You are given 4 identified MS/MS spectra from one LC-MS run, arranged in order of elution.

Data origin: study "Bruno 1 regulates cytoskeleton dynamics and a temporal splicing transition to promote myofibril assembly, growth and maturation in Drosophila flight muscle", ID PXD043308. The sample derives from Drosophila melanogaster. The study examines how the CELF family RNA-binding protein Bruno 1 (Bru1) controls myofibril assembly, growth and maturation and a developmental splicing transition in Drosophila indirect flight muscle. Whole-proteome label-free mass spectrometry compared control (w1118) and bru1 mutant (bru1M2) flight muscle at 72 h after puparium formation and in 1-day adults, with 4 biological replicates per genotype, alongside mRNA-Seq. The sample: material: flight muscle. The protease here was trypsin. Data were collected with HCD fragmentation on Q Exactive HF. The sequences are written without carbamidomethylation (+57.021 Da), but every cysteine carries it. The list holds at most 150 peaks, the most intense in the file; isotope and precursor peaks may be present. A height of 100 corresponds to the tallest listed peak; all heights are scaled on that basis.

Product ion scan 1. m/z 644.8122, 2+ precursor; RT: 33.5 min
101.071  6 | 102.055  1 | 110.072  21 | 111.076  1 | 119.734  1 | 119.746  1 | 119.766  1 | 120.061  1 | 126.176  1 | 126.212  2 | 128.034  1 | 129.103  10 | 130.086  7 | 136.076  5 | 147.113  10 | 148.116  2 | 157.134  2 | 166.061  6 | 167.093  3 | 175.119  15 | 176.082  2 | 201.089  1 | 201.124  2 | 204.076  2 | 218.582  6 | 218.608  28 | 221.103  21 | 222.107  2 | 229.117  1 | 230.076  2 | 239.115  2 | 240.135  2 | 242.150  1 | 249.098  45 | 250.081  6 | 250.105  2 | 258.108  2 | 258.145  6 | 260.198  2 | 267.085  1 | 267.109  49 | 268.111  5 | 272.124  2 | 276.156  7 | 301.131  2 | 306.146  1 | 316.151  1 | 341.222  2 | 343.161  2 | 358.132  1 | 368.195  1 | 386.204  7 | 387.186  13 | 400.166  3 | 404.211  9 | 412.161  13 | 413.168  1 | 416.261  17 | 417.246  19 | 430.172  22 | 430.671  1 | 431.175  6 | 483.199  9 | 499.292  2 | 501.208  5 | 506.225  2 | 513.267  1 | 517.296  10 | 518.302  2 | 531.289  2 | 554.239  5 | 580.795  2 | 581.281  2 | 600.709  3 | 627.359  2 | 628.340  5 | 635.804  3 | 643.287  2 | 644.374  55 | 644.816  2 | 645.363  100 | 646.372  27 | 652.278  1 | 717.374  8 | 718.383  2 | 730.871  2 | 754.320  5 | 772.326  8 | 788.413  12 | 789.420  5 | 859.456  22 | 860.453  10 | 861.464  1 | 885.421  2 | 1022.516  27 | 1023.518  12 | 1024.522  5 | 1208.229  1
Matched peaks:
mz,ion
101.071,immonium Q
102.055,a(1)
110.072,immonium H
111.076,immonium H M+1
129.103,y(1)-H2O
130.086,y(1)-NH3
136.076,immonium Y
147.113,y(1)
148.116,y(1) M+1
201.089,int. AE
239.115,a(2)
242.150,int. IQ
249.098,b(2)-H2O
258.108,int. QE
258.145,y(2)-H2O
267.109,b(2)
268.111,b(2) M+1
272.124,int. AAE
276.156,y(2)
301.131,int. HY
306.146,int. YAA
343.161,int. AAAE
386.204,y(3)-H2O
387.186,y(3)-NH3
404.211,y(3)
412.161,b(3)-H2O
413.168,b(3)-H2O M+1
430.172,b(3)
431.175,b(3) M+1
483.199,b(4)-H2O
499.292,y(4)-H2O
501.208,b(4)
517.296,y(4)
518.302,y(4) M+1
554.239,b(5)-H2O
635.804,p-H2O(2+)
644.816,p(2+)
717.374,y(6)
718.383,y(6) M+1
754.320,b(7)-H2O
772.326,b(7)
788.413,y(7)
789.420,y(7) M+1
859.456,y(8)
860.453,y(8) M+1
885.421,b(8)
1022.516,y(9)
1023.518,y(9) M+1
1024.522,y(9) M+2
Best hit: EHYAAAEIQEK, firm
Calculated mass: 1287.6095 Da; Intensity explained: 53%

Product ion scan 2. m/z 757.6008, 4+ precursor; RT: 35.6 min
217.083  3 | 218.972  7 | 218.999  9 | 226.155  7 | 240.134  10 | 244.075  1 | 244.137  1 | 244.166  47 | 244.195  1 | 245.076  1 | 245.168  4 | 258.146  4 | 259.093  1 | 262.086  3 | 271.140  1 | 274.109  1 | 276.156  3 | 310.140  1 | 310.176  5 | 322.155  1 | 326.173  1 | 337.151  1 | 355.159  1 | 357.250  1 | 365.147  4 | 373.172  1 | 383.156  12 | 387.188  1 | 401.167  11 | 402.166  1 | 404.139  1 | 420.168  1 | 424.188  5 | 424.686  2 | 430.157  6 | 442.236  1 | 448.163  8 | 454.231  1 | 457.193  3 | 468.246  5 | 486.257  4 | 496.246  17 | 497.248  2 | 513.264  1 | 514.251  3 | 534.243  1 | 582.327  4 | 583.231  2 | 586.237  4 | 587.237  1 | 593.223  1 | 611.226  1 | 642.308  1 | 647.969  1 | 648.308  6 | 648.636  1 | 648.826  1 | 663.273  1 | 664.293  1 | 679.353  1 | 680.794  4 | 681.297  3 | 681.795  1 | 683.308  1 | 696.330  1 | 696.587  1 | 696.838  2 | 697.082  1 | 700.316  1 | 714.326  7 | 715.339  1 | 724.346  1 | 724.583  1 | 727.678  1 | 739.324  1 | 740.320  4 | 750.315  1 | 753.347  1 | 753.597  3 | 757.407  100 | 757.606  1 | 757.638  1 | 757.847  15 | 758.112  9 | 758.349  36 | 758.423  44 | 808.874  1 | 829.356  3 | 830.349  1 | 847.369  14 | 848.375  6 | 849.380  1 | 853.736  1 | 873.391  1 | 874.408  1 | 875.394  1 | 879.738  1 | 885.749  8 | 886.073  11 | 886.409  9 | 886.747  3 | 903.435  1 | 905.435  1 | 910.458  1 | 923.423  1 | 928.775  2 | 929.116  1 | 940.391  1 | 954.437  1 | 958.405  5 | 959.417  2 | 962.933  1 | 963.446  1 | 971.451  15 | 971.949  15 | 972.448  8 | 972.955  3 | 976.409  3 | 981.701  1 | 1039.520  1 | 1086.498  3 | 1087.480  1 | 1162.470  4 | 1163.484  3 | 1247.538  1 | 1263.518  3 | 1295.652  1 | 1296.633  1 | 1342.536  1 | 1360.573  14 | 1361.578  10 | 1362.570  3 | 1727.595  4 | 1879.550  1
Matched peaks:
mz,ion
217.083,a(2)
245.076,b(2)
258.146,y(2)-H2O
276.156,y(2)
326.173,int. PVE
355.159,b(3)-H2O
373.172,b(3)
387.188,y(3)-H2O
424.188,y(7)(2+)
424.686,y(7)(2+) M+1
454.231,int. PVEQ
457.193,int. PTEE
534.243,y(4)
582.327,int. PVEQK
586.237,int. PTEEE
587.237,int. PTEEE M+1
647.969,y(17)(3+)
680.794,y(12)(2+)
681.297,y(12)(2+) M+1
681.795,y(12)(2+) M+2
696.587,y(24)(4+)
696.838,y(24)(4+) M+1
700.316,b(6)
714.326,int. PTEEEK
727.678,b(19)(3+)
750.315,y(6)
753.347,p-NH3(4+)
753.597,p-NH3(4+) M+1
757.606,p(4+)
808.874,y(14)(2+)
829.356,b(7)
830.349,y(7)-NH3
847.369,y(7)
848.375,y(7) M+1
849.380,y(7) M+2
873.391,y(15)(2+)
885.749,y(23)(3+)
940.391,b(8)-H2O
958.405,b(8)
962.933,y(17)-NH3(2+)
971.451,y(17)(2+)
971.949,y(17)(2+) M+1
972.448,y(17)(2+) M+2
972.955,y(17)(2+) M+3
976.409,y(8)
1086.498,b(9)
1162.470,y(10)
1263.518,y(11)
1360.573,y(12)
1361.578,y(12) M+1
1362.570,y(12) M+2
Best hit: DEKPTEEEKPVEQKPTGEEPSEEEEK, firm
Calculated mass: 3026.3728 Da; Intensity explained: 29%

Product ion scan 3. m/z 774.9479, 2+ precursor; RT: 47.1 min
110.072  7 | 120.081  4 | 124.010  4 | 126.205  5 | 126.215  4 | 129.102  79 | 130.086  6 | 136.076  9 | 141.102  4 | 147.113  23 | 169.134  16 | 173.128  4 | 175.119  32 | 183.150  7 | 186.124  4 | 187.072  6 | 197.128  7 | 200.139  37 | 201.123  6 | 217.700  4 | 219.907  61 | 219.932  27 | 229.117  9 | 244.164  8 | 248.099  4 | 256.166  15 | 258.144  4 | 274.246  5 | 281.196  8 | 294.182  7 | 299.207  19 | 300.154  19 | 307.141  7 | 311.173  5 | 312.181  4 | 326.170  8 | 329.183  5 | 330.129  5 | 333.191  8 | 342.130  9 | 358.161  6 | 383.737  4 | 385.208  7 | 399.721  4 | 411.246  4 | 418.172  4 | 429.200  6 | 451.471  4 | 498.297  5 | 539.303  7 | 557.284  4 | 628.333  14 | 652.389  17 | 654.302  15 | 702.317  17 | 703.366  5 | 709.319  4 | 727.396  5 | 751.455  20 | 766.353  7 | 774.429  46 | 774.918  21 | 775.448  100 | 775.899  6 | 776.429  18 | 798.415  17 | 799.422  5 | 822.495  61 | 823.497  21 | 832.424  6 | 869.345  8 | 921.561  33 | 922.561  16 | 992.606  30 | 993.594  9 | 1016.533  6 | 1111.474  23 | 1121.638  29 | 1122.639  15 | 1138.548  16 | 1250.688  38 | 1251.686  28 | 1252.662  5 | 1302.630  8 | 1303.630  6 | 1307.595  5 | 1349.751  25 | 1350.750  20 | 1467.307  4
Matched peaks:
mz,ion
110.072,immonium H
175.119,y(1)
200.139,b(2)
201.123,int. VE-CO
229.117,int. VE
281.196,b(3)-H2O
299.207,b(3)
300.154,int. EAV
312.181,y(2)
330.129,int. EEA
358.161,int. VEE
399.721,b(8)(2+)
411.246,y(3)
429.200,int. VEEA
539.303,y(4)
628.333,b(6)
652.389,y(5)
727.396,b(7)
751.455,y(6)
822.495,y(7)
823.497,y(7) M+1
921.561,y(8)
922.561,y(8) M+1
992.606,y(9)
1121.638,y(10)
1122.639,y(10) M+1
1250.688,y(11)
1251.686,y(11) M+1
1349.751,y(12)
1350.750,y(12) M+1
Best hit: AKVEEAVAVLQVHR, firm
Calculated mass: 1547.8784 Da; Intensity explained: 42%

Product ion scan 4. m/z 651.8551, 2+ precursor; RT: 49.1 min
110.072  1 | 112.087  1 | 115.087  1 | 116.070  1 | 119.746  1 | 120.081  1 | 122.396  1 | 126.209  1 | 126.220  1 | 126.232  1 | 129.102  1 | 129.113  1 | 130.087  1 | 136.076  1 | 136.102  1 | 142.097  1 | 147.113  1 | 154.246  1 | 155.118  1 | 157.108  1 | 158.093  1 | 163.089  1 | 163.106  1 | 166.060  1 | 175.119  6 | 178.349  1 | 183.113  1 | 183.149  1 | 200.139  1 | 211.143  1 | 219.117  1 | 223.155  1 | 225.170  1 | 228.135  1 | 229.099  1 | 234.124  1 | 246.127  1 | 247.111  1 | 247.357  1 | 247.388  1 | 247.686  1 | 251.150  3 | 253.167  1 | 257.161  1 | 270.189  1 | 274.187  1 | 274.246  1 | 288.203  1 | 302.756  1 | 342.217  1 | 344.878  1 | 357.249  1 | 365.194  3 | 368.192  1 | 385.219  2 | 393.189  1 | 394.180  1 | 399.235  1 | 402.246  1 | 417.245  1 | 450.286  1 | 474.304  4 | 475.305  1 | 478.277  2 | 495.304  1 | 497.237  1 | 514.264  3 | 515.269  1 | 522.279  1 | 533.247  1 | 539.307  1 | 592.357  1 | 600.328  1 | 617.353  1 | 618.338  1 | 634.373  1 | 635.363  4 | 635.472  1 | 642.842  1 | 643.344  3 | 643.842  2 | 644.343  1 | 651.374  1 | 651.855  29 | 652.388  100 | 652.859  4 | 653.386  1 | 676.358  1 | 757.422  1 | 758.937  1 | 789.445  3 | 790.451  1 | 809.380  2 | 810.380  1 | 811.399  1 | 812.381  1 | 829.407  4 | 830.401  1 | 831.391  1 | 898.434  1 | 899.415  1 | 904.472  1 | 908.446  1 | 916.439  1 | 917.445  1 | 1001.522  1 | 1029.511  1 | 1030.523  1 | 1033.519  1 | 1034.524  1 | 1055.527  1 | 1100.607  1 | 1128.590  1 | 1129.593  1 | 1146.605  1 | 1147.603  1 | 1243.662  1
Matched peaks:
mz,ion
112.087,immonium R-NH3
129.113,a(1)
157.108,y(1)-H2O
158.093,y(1)-NH3
175.119,y(1)
253.167,b(2)-NH3
257.161,y(2)-NH3
270.189,b(2)
274.187,y(2)
399.235,b(3)
474.304,y(4)
475.305,y(4) M+1
497.237,b(4)-NH3
514.264,b(4)
515.269,b(4) M+1
642.842,p-H2O(2+)
643.344,p-NH3(2+)
643.842,p-NH3(2+) M+1
644.343,p-NH3(2+) M+2
651.855,p(2+)
676.358,y(6)
789.445,y(7)
790.451,y(7) M+1
811.399,b(7)-H2O
812.381,b(7)-NH3
829.407,b(7)
898.434,b(8)-H2O
899.415,b(8)-NH3
904.472,y(8)
916.439,b(8)
917.445,b(8) M+1
1001.522,a(9)
1029.511,b(9)
1033.519,y(9)
1034.524,y(9) M+1
1128.590,b(10)
1129.593,b(10) M+1
1146.605,y(10)
1147.603,y(10) M+1
Best hit: RLEDLSDSIVR, firm
Calculated mass: 1301.6939 Da; Intensity explained: 32%